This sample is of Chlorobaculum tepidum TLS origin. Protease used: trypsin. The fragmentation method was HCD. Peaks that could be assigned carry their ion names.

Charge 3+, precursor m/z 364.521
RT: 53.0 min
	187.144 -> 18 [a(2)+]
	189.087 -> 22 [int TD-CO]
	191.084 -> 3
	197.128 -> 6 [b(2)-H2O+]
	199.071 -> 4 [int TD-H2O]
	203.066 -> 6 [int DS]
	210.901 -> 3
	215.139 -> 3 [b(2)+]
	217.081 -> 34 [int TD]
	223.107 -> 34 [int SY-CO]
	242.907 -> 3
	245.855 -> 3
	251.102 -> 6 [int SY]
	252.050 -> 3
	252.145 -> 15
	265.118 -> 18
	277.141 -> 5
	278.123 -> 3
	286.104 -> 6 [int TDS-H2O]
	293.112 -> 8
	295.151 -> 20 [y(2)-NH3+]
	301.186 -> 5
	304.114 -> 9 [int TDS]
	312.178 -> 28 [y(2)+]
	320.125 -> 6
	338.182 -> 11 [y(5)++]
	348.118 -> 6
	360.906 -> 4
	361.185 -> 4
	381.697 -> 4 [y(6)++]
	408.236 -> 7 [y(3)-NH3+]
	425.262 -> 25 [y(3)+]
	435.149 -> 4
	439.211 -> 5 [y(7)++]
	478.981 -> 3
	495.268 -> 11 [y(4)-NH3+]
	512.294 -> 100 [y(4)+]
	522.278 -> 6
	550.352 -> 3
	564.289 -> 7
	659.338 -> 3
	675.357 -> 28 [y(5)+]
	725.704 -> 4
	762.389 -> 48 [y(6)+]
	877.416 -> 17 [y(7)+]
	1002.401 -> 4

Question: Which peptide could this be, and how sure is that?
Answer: ITDSYSLHR
Conf.: firm

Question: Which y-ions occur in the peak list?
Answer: y2, y3, y4, y5, y6 and y7.

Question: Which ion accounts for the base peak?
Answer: m/z 512.294: y(4)+, the last 4 residues (SLHR), charge 1+.